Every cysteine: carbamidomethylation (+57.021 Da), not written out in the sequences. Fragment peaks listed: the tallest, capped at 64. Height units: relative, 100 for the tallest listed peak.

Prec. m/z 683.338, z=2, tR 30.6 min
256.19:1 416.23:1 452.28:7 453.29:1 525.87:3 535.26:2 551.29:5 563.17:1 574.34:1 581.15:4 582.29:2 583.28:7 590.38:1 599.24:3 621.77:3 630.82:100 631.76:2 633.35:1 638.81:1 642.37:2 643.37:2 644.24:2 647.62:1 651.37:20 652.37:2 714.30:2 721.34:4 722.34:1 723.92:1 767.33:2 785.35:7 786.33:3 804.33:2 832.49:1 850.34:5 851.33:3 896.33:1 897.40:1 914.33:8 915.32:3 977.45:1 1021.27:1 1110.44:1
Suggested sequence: AEDK(+8)EWM(ox)PVTK(+8) - high
Molecular formula: C47[13C]12H92N10[15N]4O20S | Monoisotopic mass: 1364.6617 Da | Explained intensity: 16% | Bond coverage: 6 of 10 | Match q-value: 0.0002 | From protein: Small ribosomal subunit protein uS5 (RPS2, P15880) | Position in protein: 55-65 | Organism: Homo sapiens | Observed mass: 1364.661 Da | Residues whose order the peaks leave open: A1-E2, K4-E5, P8-V9, T10-K11
Peaks accounted for:
256.19 1 unassigned
416.23 1 unassigned
452.28 7 y4
453.29 1 y4 isotope
525.87 3 y8^2+
535.26 2 unassigned
551.29 5 unassigned
563.17 1 unassigned
574.34 1 unassigned
581.15 4 b5
582.29 2 unassigned
583.28 7 y9^2+
590.38 1 unassigned
599.24 3 y5
621.77 3 unassigned
630.82 100 unassigned
631.76 2 unassigned
633.35 1 unassigned
638.81 1 unassigned
642.37 2 unassigned
643.37 2 unassigned
644.24 2 unassigned
647.62 1 unassigned
651.37 20 unassigned
652.37 2 unassigned
714.30 2 unassigned
721.34 4 unassigned
722.34 1 unassigned
723.92 1 unassigned
767.33 2 unassigned
785.35 7 y6
786.33 3 y6 isotope
804.33 2 unassigned
832.49 1 unassigned
850.34 5 unassigned
851.33 3 unassigned
896.33 1 unassigned
897.40 1 unassigned
914.33 8 unassigned
915.32 3 unassigned
977.45 1 unassigned
1021.27 1 unassigned
1110.44 1 b9

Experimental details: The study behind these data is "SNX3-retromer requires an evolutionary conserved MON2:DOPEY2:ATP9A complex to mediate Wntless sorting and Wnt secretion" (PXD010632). Sample source (organism): Homo sapiens. Proteins were digested with trypsin. Instrument used: LTQ Orbitrap Velos. Fragmentation used: CID. Expect fragment mass errors of up to 0.5 m/z.